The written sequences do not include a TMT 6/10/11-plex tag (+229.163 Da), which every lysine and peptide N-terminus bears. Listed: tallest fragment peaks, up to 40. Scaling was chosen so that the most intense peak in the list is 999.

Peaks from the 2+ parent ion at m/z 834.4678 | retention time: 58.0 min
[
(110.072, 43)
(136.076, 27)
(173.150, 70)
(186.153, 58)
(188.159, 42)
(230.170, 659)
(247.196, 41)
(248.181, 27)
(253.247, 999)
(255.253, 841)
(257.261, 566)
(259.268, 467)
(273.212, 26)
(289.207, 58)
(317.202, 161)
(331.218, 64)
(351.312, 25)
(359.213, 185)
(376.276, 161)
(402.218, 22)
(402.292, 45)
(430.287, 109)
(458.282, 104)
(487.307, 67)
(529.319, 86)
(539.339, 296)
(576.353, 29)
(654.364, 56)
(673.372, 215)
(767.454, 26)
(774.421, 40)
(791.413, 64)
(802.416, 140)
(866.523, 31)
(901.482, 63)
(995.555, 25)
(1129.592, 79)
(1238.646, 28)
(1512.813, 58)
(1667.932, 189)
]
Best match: SLGADEVLDYK
Estimated confidence: more likely than not
Alternatives: SLGADEVIDYK - less likely
The sequence fits with Ile and with Leu.
Neutral mass: 1666.921 Da
Peaks accounted for, taking the likeliest candidate: 136.076 Y immonium; 230.170 intact tag; 289.207 a1; 317.202 b1; 376.276 y1; 402.292 a2; 430.287 b2; 487.307 b3; 539.339 y2; 654.364 y3; 673.372 b5; 767.454 y4; 774.421 a6; 802.416 b6; 866.523 y5; 901.482 b7; 995.555 y6; 1129.592 b9; 1238.646 y9; 1667.932 precursor

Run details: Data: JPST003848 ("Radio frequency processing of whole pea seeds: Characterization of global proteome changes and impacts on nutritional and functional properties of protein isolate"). Origin (species): Lathyrus oleraceus subsp. oleraceus. Sample details: material: seed protein isolate. Digestion enzyme: trypsin. Data were collected on Q Exactive.